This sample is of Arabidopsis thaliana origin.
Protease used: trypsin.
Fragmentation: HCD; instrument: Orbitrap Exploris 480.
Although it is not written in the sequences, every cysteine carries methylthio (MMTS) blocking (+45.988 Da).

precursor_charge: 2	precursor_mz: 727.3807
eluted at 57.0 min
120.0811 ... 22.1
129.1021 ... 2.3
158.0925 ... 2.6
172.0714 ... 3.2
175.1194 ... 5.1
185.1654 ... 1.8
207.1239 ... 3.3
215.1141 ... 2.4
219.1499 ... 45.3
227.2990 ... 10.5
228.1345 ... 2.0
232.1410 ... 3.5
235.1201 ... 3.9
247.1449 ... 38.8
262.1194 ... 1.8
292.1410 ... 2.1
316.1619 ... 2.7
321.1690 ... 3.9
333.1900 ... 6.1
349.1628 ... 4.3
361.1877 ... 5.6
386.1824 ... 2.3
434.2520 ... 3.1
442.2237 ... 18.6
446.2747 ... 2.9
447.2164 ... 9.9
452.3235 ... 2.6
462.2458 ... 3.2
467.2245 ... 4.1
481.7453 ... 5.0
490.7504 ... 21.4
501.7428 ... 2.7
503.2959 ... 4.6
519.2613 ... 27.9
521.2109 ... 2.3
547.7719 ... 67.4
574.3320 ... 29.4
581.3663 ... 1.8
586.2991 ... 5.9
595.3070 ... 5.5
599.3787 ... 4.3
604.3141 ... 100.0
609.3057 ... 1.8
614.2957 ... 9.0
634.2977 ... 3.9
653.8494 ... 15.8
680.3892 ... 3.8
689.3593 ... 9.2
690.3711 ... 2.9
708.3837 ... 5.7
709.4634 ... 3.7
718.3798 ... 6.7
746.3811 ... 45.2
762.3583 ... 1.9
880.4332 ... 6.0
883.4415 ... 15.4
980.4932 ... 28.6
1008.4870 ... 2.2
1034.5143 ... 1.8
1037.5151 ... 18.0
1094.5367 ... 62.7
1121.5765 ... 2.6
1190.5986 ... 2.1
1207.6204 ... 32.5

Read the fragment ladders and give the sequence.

The precursor appears at m/z 727.3807 with charge 2+; its neutral mass is 1452.747 Da.

Stepping through the y ions from the C-terminus, beginning from water plus a proton (19.018):
y1 175.1194: +156.1016 = R
y2 232.1410: +57.0216 = G
y3 333.1900: +101.0490 = T
y4 446.2747: +113.0847 = L/I
y5 503.2959: +57.0212 = G
y6 574.3320: +71.0361 = A
y7 689.3593: +115.0273 = D
y8 746.3811: +57.0218 = G
y9 883.4415: +137.0604 = H
y10 980.4932: +97.0517 = P
y11 1037.5151: +57.0219 = G
y12 1094.5367: +57.0216 = G
y13 1207.6204: +113.0837 = L/I
Remainder from the last y ion to MH+: 246.13 = a gap that fits F + V (order open)

Start at 1.007 (a proton) and follow the b series from the N-terminus:
b2 247.1449: +246.1376 = a gap that fits F + V (order open)
b? 708.3837: +461.2388 = an unresolved gap
b? 880.4332: +172.0495 = a gap that fits D + G (order open)
b? 1008.4870: +128.0538 = a gap that fits Q, or A + G (order open)
b? 1121.5765: +113.0895 = L/I
Whole peptide (MH+, less water) minus the last b ion: 314.17 = a gap that fits K + W (order open)

That gives <gap 246.1376>LGGPHGDAGLTGR; these steps do not settle the rest. I and L are not distinguished.

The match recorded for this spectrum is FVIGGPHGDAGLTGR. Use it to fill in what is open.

- FV: calculated 246.137, observed 246.1376
Total: 1452.747 Da calculated, 1452.747 Da from the precursor.

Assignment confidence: very strong
Fragment matches: 120.0811 (immonium F) | 158.0925 (y1-NH3) | 175.1194 (y1) | 207.1239 (internal-PH-CO) | 215.1141 (y2-NH3) | 219.1499 (a2) | 228.1345 (internal-IGG) | 232.1410 (y2) | 235.1201 (internal-PH) | 247.1449 (b2) | 292.1410 (internal-GPH) | 316.1619 (y3-NH3) | 333.1900 (y3) | 349.1628 (internal-GGPH) | 442.2237 (y9²⁺) | 446.2747 (y4) | 481.7453 (y10-H2O²⁺) | 490.7504 (y10²⁺) | 503.2959 (y5) | 519.2613 (y11²⁺) | 547.7719 (y12²⁺) | 574.3320 (y6) | 595.3070 (y13-H2O²⁺) | 604.3141 (y13²⁺) | 653.8494 (y14²⁺) | 680.3892 (a7) | 689.3593 (y7) | 690.3711 (b7-H2O) | 708.3837 (b7) | 718.3798 (prec-H2O²⁺) | 746.3811 (y8) | 880.4332 (b9) | 883.4415 (y9) | 980.4932 (y10) | 1008.4870 (b11) | 1037.5151 (y11) | 1094.5367 (y12) | 1121.5765 (b12) | 1190.5986 (y13-NH3) | 1207.6204 (y13)